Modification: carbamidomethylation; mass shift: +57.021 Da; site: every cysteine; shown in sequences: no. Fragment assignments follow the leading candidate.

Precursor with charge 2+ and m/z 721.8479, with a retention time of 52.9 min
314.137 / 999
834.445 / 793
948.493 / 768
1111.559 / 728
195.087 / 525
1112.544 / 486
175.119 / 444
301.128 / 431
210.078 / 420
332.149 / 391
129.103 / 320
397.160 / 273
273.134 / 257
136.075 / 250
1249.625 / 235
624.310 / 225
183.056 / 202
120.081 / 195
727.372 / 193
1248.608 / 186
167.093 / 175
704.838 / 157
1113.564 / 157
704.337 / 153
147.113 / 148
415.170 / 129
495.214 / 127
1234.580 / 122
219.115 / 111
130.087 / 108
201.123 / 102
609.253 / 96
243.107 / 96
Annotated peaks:
ion	m/z
y1	175.119
y6	624.310
y8	834.445
y9	948.493
y10	1111.559
y11	1248.608
b2	195.087
b3	332.149
b4	495.214
b5	609.253
b3-H2O	314.137
a2	167.093
int(HY-CO)	273.134
int(HY)	301.128
int(HYN)	415.170
imm(F)	120.081
imm(Y)	136.075
Putative peptide: GHHYNPLGSASFR (near certain)
PTMs: none
Formula: C64H91N21O18
Calculated monoisotopic mass: 1441.6851 Da
Mass error: -2.7 ppm
Cleavages seen: 6 of 12
Measured neutral mass: 1441.681 Da

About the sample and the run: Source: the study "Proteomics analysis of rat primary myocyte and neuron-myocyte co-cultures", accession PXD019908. Organism of origin: Rattus norvegicus. The sample: material: neonatal cardiomyocyte and sympathetic neuron co-culture cells; treatment: co-culture with sympathetic stellate neurons. The proteins underwent trypsin digestion. Acquired on Q Exactive.